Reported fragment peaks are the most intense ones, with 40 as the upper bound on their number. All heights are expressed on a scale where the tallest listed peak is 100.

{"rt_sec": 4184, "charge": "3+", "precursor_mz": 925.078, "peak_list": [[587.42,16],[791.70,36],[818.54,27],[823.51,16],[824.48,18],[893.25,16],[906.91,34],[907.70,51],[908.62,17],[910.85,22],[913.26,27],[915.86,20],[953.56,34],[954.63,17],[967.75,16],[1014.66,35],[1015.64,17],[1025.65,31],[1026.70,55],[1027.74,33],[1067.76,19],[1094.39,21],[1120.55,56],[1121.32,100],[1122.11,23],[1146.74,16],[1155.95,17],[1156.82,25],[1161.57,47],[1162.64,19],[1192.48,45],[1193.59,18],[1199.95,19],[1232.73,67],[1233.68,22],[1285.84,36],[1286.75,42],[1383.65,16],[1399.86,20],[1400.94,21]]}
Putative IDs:
1. TSEMMGGMYGM[+15.9949]PFQAANPGVLYYNK (0.25)
2. TSEMMGGM[+15.9949]YGMPFQAANPGVLYYNK (0.25)
3. TSEMM[+15.9949]GGMYGMPFQAANPGVLYYNK (0.20)
4. TSEM[+15.9949]MGGMYGMPFQAANPGVLYYNK (0.20)
Protein: ABC-type transport system, sugar-family extracellular solute-binding protein (CD630_25500, Q182N7)
Taxon: Clostridioides difficile
Observed mass: 2772.212 Da
Marked peaks (best match):
587.42 y(4)
791.70 y(14)++
818.54 b(15)++
893.25 y(16)++
910.85 b(17)++
953.56 y(8)
954.63 y(8) isotope
1067.76 y(9)
1094.39 b(21)++
1120.55 y(10)-H2O
1192.48 b(11)
1193.59 b(11) isotope

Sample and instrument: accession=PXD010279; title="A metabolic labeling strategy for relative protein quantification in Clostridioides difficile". Sample source (organism): Clostridioides difficile 630. The digestion used trypsin. Precursors were fragmented using CID; instrument: LTQ Orbitrap Velos. Fragment masses are of low resolution, good to about 0.5 m/z.